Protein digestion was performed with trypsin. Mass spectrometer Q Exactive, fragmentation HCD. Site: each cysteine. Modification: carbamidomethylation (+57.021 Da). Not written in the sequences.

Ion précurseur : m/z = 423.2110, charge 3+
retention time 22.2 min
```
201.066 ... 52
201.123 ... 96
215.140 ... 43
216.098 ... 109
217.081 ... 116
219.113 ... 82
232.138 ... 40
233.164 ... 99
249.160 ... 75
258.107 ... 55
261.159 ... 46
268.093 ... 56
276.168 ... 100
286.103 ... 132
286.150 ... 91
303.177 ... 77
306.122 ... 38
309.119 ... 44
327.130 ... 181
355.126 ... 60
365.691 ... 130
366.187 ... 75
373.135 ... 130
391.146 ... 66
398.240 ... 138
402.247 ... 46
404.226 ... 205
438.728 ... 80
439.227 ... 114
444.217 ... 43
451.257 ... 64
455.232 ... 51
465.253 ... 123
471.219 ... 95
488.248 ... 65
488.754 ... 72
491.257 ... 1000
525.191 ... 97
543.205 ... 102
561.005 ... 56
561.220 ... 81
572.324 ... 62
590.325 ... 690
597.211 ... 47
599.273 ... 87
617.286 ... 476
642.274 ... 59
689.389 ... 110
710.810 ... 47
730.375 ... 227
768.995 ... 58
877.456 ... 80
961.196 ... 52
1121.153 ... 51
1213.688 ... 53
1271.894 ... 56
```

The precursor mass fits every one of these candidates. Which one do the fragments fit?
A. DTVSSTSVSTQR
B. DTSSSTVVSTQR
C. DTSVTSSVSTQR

Option B: DTSSSTVVSTQR. b and y ions matched in the spectrum: 5 for A, 7 for B and 5 for C.

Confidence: confident
Fragment ions:
int(TV) 201.12
b2 217.08
b3-H2O 286.10
y2-NH3 286.15
y2 303.18
b4-H2O 373.14
b4 391.15
y3 404.23
y4 491.26
b6-H2O 561.22
y5 590.33
y6 689.39